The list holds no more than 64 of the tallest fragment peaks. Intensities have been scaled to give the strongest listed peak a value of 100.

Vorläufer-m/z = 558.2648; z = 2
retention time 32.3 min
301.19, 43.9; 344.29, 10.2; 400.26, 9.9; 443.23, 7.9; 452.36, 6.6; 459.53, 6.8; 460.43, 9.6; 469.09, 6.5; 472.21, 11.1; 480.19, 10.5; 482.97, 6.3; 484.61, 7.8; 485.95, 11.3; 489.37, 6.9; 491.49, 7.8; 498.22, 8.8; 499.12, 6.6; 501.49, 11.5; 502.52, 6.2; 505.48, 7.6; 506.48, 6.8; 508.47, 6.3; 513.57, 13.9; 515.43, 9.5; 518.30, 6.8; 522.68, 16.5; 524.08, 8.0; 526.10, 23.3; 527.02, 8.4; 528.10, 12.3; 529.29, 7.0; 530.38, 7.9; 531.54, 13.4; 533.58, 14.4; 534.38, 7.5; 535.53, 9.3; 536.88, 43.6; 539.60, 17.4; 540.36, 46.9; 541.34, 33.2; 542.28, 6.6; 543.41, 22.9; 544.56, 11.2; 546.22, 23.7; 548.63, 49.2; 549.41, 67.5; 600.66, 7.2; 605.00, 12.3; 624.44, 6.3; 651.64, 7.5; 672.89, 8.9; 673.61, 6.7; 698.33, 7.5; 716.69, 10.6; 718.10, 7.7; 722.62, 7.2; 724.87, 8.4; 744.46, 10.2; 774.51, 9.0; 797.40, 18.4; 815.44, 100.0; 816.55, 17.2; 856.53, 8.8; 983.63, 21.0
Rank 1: LVSEGDDVPAN (0.99)
Modifications: none | Elemental formula: C46H74N12O20 | Monoisotopic mass: 1114.5142 Da | Mass error: +0.7 ppm | Explained intensity: 29% | Cleavages seen: 4 of 10 | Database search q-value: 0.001
Peak annotations:
301.19  y3
400.26  y4
498.22  y5-NH3
515.43  y5
549.41  precursor-H2O^2+
698.33  b7-H2O
797.40  b8-H2O
815.44  b8
983.63  b10

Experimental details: Sample source (organism): Clostridioides difficile 050-P50-2011. Recorded for this sample: material: cells (cytoplasmic proteome); genotype: wild type; treatment: low iron; dose: 0.2 µM iron; time: exponential growth phase; medium: Clostridium difficile minimal medium (CDMM). enzyme=trypsin. Tandem mass spectra were obtained on LTQ Orbitrap Elite by means of CID fragmentation. MS2 resolution: low (0.5 m/z tolerance).